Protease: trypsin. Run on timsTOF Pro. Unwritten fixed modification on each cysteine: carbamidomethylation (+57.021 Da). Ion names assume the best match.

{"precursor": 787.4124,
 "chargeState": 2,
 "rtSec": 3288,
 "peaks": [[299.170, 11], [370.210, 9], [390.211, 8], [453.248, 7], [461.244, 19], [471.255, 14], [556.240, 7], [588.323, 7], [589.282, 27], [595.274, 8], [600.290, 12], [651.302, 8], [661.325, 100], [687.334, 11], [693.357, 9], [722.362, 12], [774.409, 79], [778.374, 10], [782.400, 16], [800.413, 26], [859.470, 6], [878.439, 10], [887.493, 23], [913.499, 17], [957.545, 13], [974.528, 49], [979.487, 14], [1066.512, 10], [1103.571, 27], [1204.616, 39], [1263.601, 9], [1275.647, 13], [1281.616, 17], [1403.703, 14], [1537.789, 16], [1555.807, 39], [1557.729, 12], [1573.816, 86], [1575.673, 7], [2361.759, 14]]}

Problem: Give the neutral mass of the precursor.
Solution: 1572.810 Da, found by subtracting 1.00728 from the m/z and multiplying the difference by 2.

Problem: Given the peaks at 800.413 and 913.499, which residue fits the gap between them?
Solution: That is a gap of 113.086, so it matches leucine or isoleucine (L/I) (residue mass 113.084).

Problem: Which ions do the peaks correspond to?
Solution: 661.325 -> y7, 1573.816 -> precursor, 774.409 -> y8, 974.528 -> y10, 1204.616 -> y12, 1103.571 -> y11, 800.413 -> b8, 887.493 -> y9, 461.244 -> y5, 913.499 -> b9, 782.400 -> b8-H2O, 1403.703 -> y14, 471.255 -> b5, 1275.647 -> y13, 600.290 -> b6, 722.362 -> y15-NH3++, 299.170 -> b3, 687.334 -> b7, 693.357 -> y14-H2O++, 370.210 -> b4, 390.211 -> y4, 453.248 -> b5-H2O

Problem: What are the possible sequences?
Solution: {"LGQATESLIAEASAGR": 0.99}